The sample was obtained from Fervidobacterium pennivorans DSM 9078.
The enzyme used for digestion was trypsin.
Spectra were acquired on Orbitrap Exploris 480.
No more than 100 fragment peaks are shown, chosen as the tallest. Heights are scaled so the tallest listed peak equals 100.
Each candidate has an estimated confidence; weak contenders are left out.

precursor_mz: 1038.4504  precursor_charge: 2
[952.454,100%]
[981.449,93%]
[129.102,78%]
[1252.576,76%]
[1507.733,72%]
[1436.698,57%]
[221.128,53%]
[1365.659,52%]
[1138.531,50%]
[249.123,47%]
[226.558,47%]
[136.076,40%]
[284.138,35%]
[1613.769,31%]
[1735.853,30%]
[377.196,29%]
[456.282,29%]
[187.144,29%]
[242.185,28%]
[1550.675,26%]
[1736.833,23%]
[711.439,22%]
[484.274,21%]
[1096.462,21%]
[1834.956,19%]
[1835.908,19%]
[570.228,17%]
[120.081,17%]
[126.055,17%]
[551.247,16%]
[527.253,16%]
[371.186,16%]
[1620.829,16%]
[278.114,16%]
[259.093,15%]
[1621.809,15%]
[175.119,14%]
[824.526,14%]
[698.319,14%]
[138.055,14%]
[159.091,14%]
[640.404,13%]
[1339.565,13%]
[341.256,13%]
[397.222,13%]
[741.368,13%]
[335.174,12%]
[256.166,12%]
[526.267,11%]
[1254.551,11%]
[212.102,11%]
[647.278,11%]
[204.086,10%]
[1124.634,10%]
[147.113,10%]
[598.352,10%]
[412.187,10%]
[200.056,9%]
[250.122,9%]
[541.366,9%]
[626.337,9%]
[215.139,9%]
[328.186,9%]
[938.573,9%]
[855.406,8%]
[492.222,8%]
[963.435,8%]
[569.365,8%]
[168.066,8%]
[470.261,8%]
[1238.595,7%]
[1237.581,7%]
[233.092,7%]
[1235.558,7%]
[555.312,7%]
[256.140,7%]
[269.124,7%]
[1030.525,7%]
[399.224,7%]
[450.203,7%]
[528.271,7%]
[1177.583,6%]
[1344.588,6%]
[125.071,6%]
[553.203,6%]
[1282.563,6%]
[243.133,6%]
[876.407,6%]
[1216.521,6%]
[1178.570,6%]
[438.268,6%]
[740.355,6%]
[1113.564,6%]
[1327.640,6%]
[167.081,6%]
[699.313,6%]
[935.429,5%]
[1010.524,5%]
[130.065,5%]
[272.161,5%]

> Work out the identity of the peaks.
147.113  y1 +K
335.174  y3 +GM
450.203  y4 +D
551.247  y5 +T
698.319  y6 +F
981.449  y8 +PW
1096.462  y9 +D
1282.563  y10 +W
1339.565  y11 +G
1550.675  y13 +PN
249.123  b2 +TF
412.187  b3 +Y
129.102  y1-H2O
963.435  y8-H2O
221.128  a2
269.124  PNG internal
570.228  PNGWD internal
647.278  PWFTD internal
120.081  Imm-F
136.076  Imm-Y
159.091  Imm-W

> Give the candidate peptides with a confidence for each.
TFYNPNGWDPWFTDGMK
Probability: 99%

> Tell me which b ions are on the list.
b2 and b3.

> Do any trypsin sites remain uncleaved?
None were missed.

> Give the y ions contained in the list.
y1, y3, y4, y5, y6, y8, y9, y10, y11 and y13.